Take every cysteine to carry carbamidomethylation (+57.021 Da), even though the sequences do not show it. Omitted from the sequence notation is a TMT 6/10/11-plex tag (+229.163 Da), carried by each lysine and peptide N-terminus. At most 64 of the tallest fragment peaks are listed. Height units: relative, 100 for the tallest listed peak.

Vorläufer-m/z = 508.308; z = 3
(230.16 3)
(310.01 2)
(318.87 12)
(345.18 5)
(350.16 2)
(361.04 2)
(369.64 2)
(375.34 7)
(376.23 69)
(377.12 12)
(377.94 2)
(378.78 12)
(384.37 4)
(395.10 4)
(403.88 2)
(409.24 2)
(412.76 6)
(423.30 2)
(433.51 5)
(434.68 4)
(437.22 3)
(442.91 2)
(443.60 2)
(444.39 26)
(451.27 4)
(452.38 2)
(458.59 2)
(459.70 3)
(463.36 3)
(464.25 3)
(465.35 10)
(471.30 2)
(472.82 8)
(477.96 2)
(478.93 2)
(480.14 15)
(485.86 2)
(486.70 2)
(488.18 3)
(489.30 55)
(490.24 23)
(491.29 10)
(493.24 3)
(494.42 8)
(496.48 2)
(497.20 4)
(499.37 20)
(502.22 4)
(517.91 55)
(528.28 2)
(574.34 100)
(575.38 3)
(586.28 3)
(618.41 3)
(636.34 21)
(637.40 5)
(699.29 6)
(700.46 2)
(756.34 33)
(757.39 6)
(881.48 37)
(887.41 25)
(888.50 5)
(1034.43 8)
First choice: ADGLLGMFLK (99%)
Intensity explained: 70%
Organism: Mus musculus
Neutral mass: 1521.902 Da
Residues the ladder does not order: A1-L4
Labelled peaks:
y1 +K	376.23
y2 +L	489.30
y3 +F	636.34
y3++	318.87
y5++ +GM	412.76
b4	586.28
b5 +L	699.29
b5++	350.16
b6 +G	756.34
b6++	378.78
b7 +M	887.41
b7++	444.39
b8 +F	1034.43
b8++	517.91
b9++ +L	574.34
y3-H2O	618.41
y1 13C	377.12
y2 13C	490.24
y3 13C	637.40
b5 13C	700.46
b6 13C	757.39
b7 13C	888.50

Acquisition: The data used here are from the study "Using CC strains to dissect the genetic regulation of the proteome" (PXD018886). The origin of the sample is Mus musculus. Sample conditions: material: liver; strain: Collaborative Cross inbred strains (mixed); mixed: 10 Collaborative Cross mice of both sexes plus pooled reference channel. For digestion, trypsin was used. The fragmentation method was CID, and the measurements were made on Orbitrap Fusion Lumos. Low-resolution MS/MS; allow 0.5 m/z on fragment masses.